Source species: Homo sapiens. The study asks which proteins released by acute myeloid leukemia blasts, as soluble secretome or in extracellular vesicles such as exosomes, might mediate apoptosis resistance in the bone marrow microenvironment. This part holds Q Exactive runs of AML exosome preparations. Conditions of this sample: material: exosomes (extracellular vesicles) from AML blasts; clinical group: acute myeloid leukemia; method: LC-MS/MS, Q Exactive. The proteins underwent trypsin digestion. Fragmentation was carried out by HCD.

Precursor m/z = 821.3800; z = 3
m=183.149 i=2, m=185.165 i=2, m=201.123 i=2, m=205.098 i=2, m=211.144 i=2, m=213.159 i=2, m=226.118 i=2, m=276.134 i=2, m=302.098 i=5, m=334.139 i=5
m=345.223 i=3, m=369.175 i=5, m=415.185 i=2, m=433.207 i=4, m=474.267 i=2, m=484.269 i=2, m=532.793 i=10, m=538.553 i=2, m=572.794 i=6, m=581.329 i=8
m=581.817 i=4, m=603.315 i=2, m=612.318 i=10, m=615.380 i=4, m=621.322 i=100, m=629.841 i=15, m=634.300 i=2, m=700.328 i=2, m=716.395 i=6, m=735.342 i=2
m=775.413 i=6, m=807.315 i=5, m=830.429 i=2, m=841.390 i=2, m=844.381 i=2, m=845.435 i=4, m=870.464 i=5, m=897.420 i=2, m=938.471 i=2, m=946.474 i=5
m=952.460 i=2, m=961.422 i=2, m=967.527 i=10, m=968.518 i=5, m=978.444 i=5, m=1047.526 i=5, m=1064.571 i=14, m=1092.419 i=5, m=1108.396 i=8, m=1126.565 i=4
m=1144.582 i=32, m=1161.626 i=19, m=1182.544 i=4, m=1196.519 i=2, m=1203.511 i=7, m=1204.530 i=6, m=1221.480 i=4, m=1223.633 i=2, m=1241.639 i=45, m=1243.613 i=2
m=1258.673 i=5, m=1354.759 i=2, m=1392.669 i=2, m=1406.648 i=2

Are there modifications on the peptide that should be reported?
Yes, report oxidation on M2 and carbamidomethylation on C5.

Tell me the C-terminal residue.
Residue: arginine (R).

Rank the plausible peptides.
WM(+15.99)EAC(+57.02)LGEDLPPTTELEEGLR - confident, 99%

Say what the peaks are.
345.223 y3 | 474.267 y4 | 603.315 y5 | 716.395 y6 | 845.435 y7 | 946.474 y8 | 1047.526 y9 | 1144.582 y10 | 572.794 y10²⁺ | 1241.639 y11 | 621.322 y11²⁺ | 807.315 b6 | 1108.396 b9 | 1221.480 b10 | 1126.565 y10-H2O | 1223.633 y11-H2O | 612.318 y11-H2O²⁺ | 183.149 LP-CO internal | 211.144 LP internal | 302.098 GED internal | 415.185 LGED internal

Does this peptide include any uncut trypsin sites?
Zero missed sites.

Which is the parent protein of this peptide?
Ras GTPase-activating-like protein IQGAP1 (IQGAP1, P46940), residues 53 to 73.

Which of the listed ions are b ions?
b6, b9 and b10.